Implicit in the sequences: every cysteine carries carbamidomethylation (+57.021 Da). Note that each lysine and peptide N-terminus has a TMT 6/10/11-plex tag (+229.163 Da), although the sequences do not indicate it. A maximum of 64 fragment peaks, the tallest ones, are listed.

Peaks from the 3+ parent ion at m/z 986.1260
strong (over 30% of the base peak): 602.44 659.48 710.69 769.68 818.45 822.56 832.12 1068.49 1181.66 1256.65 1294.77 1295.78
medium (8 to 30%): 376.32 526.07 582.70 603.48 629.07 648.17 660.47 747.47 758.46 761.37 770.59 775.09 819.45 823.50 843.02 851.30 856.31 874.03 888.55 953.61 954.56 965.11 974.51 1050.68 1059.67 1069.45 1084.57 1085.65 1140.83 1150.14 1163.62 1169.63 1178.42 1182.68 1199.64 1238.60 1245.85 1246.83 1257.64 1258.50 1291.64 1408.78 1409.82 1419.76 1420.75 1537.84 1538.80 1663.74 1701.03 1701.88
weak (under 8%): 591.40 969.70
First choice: CVEEAYSLLNEYGDDM[Oxidation]YGPEK - 99%
Modifications: oxidation on M16; Chemical formula: C123[13C]8H196N26[15N]2O45S2; Calculated monoisotopic mass: 2955.3560 Da; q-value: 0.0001; Source protein: THUMP domain-containing protein 1 (THUMPD1, Q9NXG2); Protein positions: 57-77; Organism: Homo sapiens; Neutral mass: 2955.356 Da
Annotation: b11^2+ (769.68), y4 (659.48), b9 (1294.77), y9 (1256.65), y3 (602.44), b5 (818.45), y12^2+ (832.12), y5 (822.56), y10^2+ (710.69), b8 (1181.66), b9 M+1 (1295.78), y9 M+1 (1257.64), y1 (376.32), b18^2+ (1178.42), y4 M+1 (660.47), b11 (1537.84), b8 M+1 (1182.68), y8 (1199.64), b5 M+1 (819.45), y10 (1419.76), b12 M+1 (1701.88), y10 M+1 (1420.75), b12 (1701.03), y11^2+ (775.09), y5 M+1 (823.50), b10 M+1 (1409.82), y9^2+ (629.07), b8-H2O (1163.62), y3 M+1 (603.48), b4 (747.47), b10 (1408.78), y13^2+ (888.55), y7 (1084.57), b12^2+ (851.30), y9-H2O (1238.60), y6 (969.70)

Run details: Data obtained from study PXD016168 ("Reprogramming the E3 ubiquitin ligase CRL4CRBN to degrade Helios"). Source organism: Homo sapiens. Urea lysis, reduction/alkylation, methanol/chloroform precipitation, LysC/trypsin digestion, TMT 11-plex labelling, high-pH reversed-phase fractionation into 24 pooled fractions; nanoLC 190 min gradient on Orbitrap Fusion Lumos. Sample conditions: run type: fraction series; strain: Jurkat; material: cells; health: T-cell acute lymphoblastic leukemia cell line; time: 4 hours; tmt channels: vehicle (DMSO) x3, ALV1 1 µM, ALV2 1 µM; fraction: 17. Enzyme used for proteolysis: trypsin. The instrument in this experiment was Orbitrap Fusion Lumos; ions were fragmented by CID. Fragment m/z values are accurate only to about 0.5.